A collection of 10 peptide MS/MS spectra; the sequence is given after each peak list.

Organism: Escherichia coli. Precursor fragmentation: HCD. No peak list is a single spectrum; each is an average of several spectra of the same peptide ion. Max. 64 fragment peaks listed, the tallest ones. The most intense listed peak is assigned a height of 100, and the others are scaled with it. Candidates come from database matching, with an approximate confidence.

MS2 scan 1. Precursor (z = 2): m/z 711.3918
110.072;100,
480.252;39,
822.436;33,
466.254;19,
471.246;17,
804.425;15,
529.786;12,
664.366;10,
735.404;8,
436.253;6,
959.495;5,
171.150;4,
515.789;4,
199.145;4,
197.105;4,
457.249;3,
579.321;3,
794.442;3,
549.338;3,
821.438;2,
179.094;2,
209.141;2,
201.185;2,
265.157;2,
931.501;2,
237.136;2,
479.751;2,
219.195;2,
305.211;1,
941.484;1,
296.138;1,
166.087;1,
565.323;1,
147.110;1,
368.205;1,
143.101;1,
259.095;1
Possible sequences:
1) [iTRAQ8plex]-MLDASHVVVF 0.99
Modified residues: an iTRAQ 8-plex tag on the N-terminus
Molecular formula: C58[13C]7H104N15[15N]O17S
Calculated mass: 1420.7691 Da
Protein: Oxygen-insensitive NAD(P)H nitroreductase (nfsB, P38489)
Protein's organism: Escherichia coli
Peaks accounted for: imm(H) 110.072, y1 166.087, internal VV-CO 171.150, internal VV 199.145, internal HV-CO 209.141, internal HV 237.136, y2 265.157, internal ASH 296.138, cleaved tag 305.211, b1 436.253, b6-H2O(2+) 471.246, b6(2+) 480.252, b7(2+) 529.786, b2 549.338, b8(2+) 579.321, b3 664.366, b4 735.404, a5 794.442, b5-H2O 804.425, b5 822.436, a6 931.501, b6-H2O 941.484, b6 959.495

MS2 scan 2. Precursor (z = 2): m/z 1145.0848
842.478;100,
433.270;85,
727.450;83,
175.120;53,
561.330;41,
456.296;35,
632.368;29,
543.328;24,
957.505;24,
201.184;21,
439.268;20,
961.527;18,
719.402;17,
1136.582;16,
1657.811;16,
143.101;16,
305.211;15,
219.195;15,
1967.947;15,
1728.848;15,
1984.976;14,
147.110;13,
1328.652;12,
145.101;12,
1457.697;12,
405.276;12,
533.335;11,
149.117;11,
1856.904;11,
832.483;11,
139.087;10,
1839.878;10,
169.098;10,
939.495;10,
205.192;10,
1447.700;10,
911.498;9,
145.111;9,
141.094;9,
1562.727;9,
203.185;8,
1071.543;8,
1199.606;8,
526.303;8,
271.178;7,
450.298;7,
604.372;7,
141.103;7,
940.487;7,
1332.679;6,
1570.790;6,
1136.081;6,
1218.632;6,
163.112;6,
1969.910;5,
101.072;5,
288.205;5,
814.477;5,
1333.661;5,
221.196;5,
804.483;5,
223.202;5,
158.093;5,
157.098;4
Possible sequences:
1) [iTRAQ8plex]-QQASLEEQNN[Deamidated]DALSPAIR 0.98
Modified residues: an iTRAQ 8-plex tag on the N-terminus and deamidation on N10
Molecular formula: C88[13C]7H157N28[15N]O36
Calculated mass: 2288.1551 Da
Protein: Dihydrolipoyllysine-residue succinyltransferase component of 2-oxoglutarate dehydrogenase complex (sucB, P0AFG6)
Protein's organism: Escherichia coli
Peaks accounted for: imm(Q) 101.072, internal PA-CO 141.103, y1-NH3 158.093, internal PA 169.098, y1 175.120, y2-NH3 271.178, y2 288.205, cleaved tag 305.211, a1 405.276, b1 433.270, y4-NH3 439.268, y4 456.296, y5-NH3 526.303, a2 533.335, y5 543.328, b2 561.330, a3 604.372, b3 632.368, b4 719.402, y7 727.450, a5 804.483, b5-H2O 814.477, b5 832.483, y8 842.478, y9-H2O 939.495, y9-NH3 940.487, y9 957.505, b6 961.527, y10 1071.543, precursor-H2O(2+) 1136.081, precursor-NH3(2+) 1136.582, y11 1199.606, b8 1218.632, y12 1328.652, b9 1332.679, b9+i 1333.661, b10 1447.700, y13 1457.697, b11 1562.727, y14 1570.790, y15 1657.811, y16 1728.848, y17-NH3 1839.878, y17 1856.904

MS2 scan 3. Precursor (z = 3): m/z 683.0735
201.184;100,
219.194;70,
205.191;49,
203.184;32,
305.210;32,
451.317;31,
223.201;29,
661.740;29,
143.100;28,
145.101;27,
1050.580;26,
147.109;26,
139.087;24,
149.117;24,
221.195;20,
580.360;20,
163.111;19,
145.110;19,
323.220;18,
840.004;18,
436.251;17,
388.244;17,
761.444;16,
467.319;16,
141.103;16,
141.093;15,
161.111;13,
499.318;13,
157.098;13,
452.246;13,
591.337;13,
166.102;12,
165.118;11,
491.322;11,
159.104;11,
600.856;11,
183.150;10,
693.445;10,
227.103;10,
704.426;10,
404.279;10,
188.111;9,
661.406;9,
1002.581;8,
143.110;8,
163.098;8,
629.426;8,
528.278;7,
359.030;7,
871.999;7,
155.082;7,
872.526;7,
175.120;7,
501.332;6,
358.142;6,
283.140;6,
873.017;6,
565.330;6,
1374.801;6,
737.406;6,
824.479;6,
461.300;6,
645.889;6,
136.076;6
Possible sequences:
1) [iTRAQ8plex]-M[Oxidation]LK[iTRAQ8plex]PEMIEK[iTRAQ8plex] 0.90
Modified residues: an iTRAQ 8-plex tag on the N-terminus, oxidation on M1, an iTRAQ 8-plex tag on K3 and an iTRAQ 8-plex tag on K9
Molecular formula: C70[13C]21H159N20[15N]3O24S2
Calculated mass: 2046.1985 Da
Protein: Bacterial non-heme ferritin (ftnA, P0A998)
Protein's organism: Escherichia coli
Peaks accounted for: cleaved tag 305.210, y1 451.317, b1 452.246, b3(2+) 499.318, b2-CH4SO 501.332, b2 565.330, y2 580.360, precursor-CH4SO(3+) 661.740, y3 693.445, y4 824.479, y6 1050.580

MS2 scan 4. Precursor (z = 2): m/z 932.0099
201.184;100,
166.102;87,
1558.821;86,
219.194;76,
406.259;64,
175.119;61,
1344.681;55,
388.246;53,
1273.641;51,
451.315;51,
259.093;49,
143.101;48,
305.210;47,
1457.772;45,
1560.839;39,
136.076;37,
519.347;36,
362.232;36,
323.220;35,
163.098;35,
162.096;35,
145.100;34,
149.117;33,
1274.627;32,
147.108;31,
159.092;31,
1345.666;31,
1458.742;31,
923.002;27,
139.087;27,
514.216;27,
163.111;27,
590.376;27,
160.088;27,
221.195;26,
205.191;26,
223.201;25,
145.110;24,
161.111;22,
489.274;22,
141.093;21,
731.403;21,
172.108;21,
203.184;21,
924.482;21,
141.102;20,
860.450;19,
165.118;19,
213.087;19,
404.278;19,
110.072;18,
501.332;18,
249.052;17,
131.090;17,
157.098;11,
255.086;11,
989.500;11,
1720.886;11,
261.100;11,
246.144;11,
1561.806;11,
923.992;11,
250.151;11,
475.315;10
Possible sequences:
1) [iTRAQ8plex]-TIAGNIEELENISR 0.99
Modified residues: an iTRAQ 8-plex tag on the N-terminus
Molecular formula: C72[13C]7H135N22[15N]O28
Calculated mass: 1862.0052 Da
Protein: Sensor histidine kinase HprS (hprS, P76339)
Protein's organism: Escherichia coli
Peaks accounted for: y1 175.119, cleaved tag 305.210, b1 406.259, y4 489.274, b2-H2O 501.332, b2 519.347, b3 590.376, y6 731.403, y7 860.450, precursor-H2O(2+) 923.002, y8 989.500, y11 1273.641, y11+i 1274.627, y12 1344.681, y12+i 1345.666, y13 1457.772

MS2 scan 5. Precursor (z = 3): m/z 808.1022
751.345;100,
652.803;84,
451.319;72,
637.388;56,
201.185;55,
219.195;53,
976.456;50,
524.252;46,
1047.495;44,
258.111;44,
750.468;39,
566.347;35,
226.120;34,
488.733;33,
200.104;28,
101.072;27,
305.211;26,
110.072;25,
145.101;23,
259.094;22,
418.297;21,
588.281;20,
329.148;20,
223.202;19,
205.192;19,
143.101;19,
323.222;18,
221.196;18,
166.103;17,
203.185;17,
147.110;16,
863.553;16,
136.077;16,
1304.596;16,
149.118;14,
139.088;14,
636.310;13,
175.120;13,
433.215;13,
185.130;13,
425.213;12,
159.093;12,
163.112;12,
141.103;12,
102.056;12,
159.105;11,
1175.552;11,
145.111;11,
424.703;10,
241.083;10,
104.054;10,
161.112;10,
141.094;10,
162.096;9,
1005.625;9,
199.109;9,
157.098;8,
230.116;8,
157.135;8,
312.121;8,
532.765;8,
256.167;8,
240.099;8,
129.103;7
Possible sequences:
1) [iTRAQ8plex]-SEDDPQAQELAALIADK[iTRAQ8plex] 0.99
Modified residues: an iTRAQ 8-plex tag on the N-terminus and an iTRAQ 8-plex tag on K17
Molecular formula: C90[13C]14H172N26[15N]2O37
Calculated mass: 2421.2849 Da
Protein: Mannitol-1-phosphate 5-dehydrogenase (mtlD, P09424)
Protein's organism: Escherichia coli
Peaks accounted for: imm(Q) 101.072, imm(E) 102.056, internal LAA 256.167, cleaved tag 305.211, internal AQE 329.148, internal PQAQ 425.213, y1 451.319, y2 566.347, b3 636.310, y3 637.388, y4 750.468, b4 751.345, y5 863.553, b6 976.456, y7 1005.625, b7 1047.495, b8 1175.552, b9 1304.596

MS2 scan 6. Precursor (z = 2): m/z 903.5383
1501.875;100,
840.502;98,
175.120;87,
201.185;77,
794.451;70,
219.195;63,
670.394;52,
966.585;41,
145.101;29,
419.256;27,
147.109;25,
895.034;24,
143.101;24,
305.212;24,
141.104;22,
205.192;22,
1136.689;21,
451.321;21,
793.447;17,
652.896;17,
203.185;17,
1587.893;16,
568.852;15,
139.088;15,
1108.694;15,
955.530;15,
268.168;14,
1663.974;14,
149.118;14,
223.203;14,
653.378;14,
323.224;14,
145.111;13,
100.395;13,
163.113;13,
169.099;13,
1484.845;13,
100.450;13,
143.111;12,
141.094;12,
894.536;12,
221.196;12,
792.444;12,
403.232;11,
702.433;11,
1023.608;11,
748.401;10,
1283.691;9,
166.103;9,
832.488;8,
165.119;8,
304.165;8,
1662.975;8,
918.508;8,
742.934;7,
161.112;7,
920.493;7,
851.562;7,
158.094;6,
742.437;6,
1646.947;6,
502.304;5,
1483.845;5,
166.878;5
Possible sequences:
1) [iTRAQ8plex]-NK[iTRAQ8plex]DGIPAVVER 0.99
Modified residues: an iTRAQ 8-plex tag on the N-terminus and an iTRAQ 8-plex tag on K2
Molecular formula: C65[13C]14H136N22[15N]2O23
Calculated mass: 1805.0621 Da
Protein: Large ribosomal subunit protein uL2 (rplB, P60422)
Protein's organism: Escherichia coli
Peaks accounted for: y1-NH3 158.094, y1 175.120, internal GIP 268.168, y2 304.165, cleaved tag 305.212, y3 403.232, b1 419.256, y4 502.304, b5(2+) 568.852, b7(2+) 652.896, y6-NH3 653.378, y6 670.394, b8(2+) 702.433, y8 840.502, b2 851.562, precursor-H2O(2+) 894.536, precursor-NH3(2+) 895.034, y9 955.530, b3 966.585, b4 1023.608, a5 1108.694, b5 1136.689

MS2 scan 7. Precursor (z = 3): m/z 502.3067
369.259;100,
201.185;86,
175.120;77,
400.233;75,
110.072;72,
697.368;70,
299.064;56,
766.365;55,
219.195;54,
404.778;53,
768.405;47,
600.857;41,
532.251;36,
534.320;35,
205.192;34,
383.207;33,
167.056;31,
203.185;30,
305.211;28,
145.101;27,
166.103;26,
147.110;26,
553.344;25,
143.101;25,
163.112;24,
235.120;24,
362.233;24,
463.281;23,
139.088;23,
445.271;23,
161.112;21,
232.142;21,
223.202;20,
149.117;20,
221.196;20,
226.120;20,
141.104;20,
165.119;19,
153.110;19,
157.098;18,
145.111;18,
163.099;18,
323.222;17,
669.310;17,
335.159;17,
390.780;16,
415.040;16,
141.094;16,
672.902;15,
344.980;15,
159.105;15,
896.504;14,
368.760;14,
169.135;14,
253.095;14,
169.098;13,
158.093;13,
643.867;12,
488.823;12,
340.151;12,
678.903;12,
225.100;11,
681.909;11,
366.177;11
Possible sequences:
1) [iTRAQ8plex]-K[iTRAQ8plex]APAEPQR 0.99
Modified residues: an iTRAQ 8-plex tag on the N-terminus and an iTRAQ 8-plex tag on K1
Molecular formula: C52[13C]14H113N19[15N]2O18
Calculated mass: 1503.8983 Da
Protein: Dihydrolipoyl dehydrogenase (lpdA, P0A9P0)
Protein's organism: Escherichia coli
Peaks accounted for: y1-NH3 158.093, y1 175.120, cleaved tag 305.211, b1(2+) 369.259, y3-NH3 383.207, y3 400.233, b2(2+) 404.778, b4(2+) 488.823, b5(2+) 553.344, y6 697.368, y7 768.405

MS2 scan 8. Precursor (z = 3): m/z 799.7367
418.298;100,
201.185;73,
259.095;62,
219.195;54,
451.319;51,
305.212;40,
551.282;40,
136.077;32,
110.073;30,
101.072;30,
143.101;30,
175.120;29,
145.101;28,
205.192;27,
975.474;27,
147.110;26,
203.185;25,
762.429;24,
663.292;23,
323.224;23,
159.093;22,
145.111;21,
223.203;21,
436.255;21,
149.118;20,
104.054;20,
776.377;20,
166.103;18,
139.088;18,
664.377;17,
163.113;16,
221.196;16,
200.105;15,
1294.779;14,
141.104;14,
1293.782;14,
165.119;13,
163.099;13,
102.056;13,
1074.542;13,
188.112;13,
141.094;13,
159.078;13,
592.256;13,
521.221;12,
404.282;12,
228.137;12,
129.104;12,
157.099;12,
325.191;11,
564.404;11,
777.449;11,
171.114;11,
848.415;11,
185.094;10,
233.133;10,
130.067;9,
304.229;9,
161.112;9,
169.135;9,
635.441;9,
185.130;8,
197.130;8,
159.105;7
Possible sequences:
1) [iTRAQ8plex]-LPSC[Carbamidomethyl]GFSAQAVQALAAC[Carbamidomethyl]GER 0.90
Modified residues: an iTRAQ 8-plex tag on the N-terminus, carbamidomethylation on C4 and carbamidomethylation on C17
Molecular formula: C94[13C]7H165N30[15N]O32S2
Calculated mass: 2396.1884 Da
Protein: Glutaredoxin 4 (grxD, P0AC69)
Protein's organism: Escherichia coli
Peaks accounted for: imm(Q) 101.072, imm(E) 102.056, y1 175.120, cleaved tag 305.212, b1 418.298, y4 521.221, y5 592.256, y6 663.292, y7 776.377, y9 975.474, y10 1074.542

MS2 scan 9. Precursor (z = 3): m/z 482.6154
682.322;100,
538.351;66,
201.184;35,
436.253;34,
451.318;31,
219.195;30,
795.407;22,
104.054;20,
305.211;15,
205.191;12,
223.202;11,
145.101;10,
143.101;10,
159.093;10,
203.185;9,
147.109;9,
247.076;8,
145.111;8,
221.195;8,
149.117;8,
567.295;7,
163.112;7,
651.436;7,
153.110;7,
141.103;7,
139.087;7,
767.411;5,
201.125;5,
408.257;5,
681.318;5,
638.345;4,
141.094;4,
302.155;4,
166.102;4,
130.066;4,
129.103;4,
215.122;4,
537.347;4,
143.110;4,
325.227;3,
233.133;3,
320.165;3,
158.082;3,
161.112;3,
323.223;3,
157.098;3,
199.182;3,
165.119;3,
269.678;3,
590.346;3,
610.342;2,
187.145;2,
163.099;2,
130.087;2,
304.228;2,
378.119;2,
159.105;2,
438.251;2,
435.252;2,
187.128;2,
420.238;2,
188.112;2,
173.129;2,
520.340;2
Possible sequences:
1) [iTRAQ8plex]-MMDLISK[iTRAQ8plex] 0.99
Modified residues: an iTRAQ 8-plex tag on the N-terminus and an iTRAQ 8-plex tag on K7
Molecular formula: C49[13C]14H112N14[15N]2O17S2
Calculated mass: 1444.8243 Da
Protein: PTS system mannose-specific EIIAB component (manX, P69797)
Protein's organism: Escherichia coli
Peaks accounted for: imm(M) 104.054, internal IS-CO 173.129, internal IS 201.125, internal MD 247.076, y2(2+) 269.678, cleaved tag 305.211, a1 408.257, b1 436.253, y1 451.318, y2-H2O 520.340, y2 538.351, b2 567.295, y3 651.436, b3 682.322, a4 767.411, b4 795.407

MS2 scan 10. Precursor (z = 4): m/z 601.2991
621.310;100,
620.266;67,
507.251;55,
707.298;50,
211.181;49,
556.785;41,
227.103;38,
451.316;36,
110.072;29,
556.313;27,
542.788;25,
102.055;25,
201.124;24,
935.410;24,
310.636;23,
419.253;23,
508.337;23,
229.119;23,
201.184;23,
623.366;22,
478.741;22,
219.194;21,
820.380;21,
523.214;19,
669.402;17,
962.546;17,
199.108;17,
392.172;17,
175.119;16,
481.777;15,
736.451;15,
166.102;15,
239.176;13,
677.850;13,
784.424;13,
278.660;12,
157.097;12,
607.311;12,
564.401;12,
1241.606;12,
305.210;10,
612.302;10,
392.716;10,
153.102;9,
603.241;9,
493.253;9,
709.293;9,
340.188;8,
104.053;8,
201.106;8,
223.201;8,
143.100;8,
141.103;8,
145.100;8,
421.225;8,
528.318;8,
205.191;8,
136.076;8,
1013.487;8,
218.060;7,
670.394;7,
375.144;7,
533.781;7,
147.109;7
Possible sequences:
1) [iTRAQ8plex]-NHLN[Deamidated]GN[Deamidated]GVEIIDISPMGC[Carbamidomethyl]R 0.99
Modified residues: an iTRAQ 8-plex tag on the N-terminus, deamidation on N4, deamidation on N6 and carbamidomethylation on C18
Molecular formula: C93[13C]7H164N29[15N]O34S2
Calculated mass: 2401.1673 Da
Protein: S-ribosylhomocysteine lyase (luxS, P45578)
Protein's organism: Escherichia coli
Peaks accounted for: imm(E) 102.055, imm(M) 104.053, imm(H) 110.072, internal GV 157.097, y1 175.119, internal IS 201.124, internal GC[Carbamidomethyl] 218.060, internal LN[Deamidated] 229.119, b2(2+) 278.660, cleaved tag 305.210, y5(2+) 310.636, y3-NH3 375.144, y3 392.172, b4(2+) 392.716, b1 419.253, b5(2+) 421.225, b6(2+) 478.741, b7(2+) 507.251, y4 523.214, a2 528.318, b2 556.313, b8(2+) 556.785, y5-NH3 603.241, b9-H2O(2+) 612.302, y5 620.266, b9(2+) 621.310, b3 669.402, b3+i 670.394, b10(2+) 677.850, y6 707.298, b4 784.424, y7 820.380, y8 935.410, b7 1013.487, b9 1241.606